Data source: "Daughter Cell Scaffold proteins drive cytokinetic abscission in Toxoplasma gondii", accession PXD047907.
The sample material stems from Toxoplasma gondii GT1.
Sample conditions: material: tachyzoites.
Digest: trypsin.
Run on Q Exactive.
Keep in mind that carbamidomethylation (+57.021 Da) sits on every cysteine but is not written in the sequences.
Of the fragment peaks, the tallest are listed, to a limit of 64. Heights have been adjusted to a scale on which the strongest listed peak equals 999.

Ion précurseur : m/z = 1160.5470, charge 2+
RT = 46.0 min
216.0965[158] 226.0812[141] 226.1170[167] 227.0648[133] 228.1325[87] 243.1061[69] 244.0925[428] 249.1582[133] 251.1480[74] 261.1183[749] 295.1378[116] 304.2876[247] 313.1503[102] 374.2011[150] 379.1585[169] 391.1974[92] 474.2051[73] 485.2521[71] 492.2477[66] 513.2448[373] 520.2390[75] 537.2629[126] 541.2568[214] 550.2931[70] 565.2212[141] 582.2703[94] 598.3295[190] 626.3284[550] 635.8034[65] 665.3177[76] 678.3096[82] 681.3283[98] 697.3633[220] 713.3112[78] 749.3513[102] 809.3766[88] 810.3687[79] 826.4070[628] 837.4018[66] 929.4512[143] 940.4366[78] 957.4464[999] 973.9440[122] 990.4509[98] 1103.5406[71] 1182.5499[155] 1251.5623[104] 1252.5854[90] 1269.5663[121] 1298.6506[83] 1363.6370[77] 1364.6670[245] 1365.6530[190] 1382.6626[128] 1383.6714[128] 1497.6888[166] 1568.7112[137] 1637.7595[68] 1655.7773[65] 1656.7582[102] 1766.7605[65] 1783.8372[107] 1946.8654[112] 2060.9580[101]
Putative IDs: {"FEVHIAEMPQSIDASQYINQ": 0.99}
Modifications: none; Error: -2.0 ppm; Source protein: RNA helicase (TGGT1_216860, A0A125YNR1); Protein positions: 415-434; Protein's organism: Toxoplasma gondii
Fragment annotation:
mz,ion
216.0965,internal-QS
226.1170,internal-PQ
228.1325,internal-IN
243.1061,y2-H2O
244.0925,y2-NH3
251.1480,internal-HI
261.1183,y2
295.1378,internal-PQS-H2O
313.1503,internal-PQS
374.2011,y3
379.1585,internal-SQY
391.1974,internal-YIN
513.2448,b4
520.2390,y4-NH3
537.2629,y4
541.2568,internal-PQSID
598.3295,a5
626.3284,b5
665.3177,y5
697.3633,b6
749.3513,b13++
826.4070,b7
929.4512,a8
957.4464,b8
973.9440,b17++
1182.5499,b10
1251.5623,b11-H2O
1252.5854,b11-NH3
1269.5663,b11
1363.6370,y12
1364.6670,b12-H2O
1365.6530,b12-NH3
1382.6626,b12
1383.6714,b12 isotope
1497.6888,b13
1568.7112,b14
1637.7595,b15-H2O
1655.7773,b15
1766.7605,b16-NH3
1783.8372,b16
1946.8654,b17